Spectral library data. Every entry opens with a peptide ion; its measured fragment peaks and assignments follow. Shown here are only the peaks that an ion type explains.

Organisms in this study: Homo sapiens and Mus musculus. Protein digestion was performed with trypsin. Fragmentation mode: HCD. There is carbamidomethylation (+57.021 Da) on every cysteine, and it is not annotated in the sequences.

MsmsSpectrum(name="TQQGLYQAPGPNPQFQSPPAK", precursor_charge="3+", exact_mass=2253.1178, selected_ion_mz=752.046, peakList=[(120.081,0.11,"F immonium"),(129.102,0.45,"y1-H2O"),(130.085,0.14,"y1-NH3"),(136.075,0.25,"Y immonium"),(147.112,0.26,"y1"),(212.102,0.15,"b2-H2O"),(213.085,0.27,"b2-NH3"),(226.118,0.13,"int(APG)"),(230.112,0.33,"b2"),(315.202,0.20,"y3"),(366.176,0.33,"int(PGPN)"),(412.256,0.62,"y4"),(499.286,0.20,"y5"),(500.270,0.48,"y9(2+)"),(605.810,0.20,"y11(2+)"),(634.325,0.15,"y12(2+)"),(682.849,1.00,"y13(2+)"),(718.366,0.26,"y14(2+)"),(774.414,0.28,"y7"),(890.442,0.24,"b8"),(999.523,0.82,"y9"),(1124.537,0.18,"b11-NH3"),(1364.684,0.26,"y13")])
Est. probability: 99%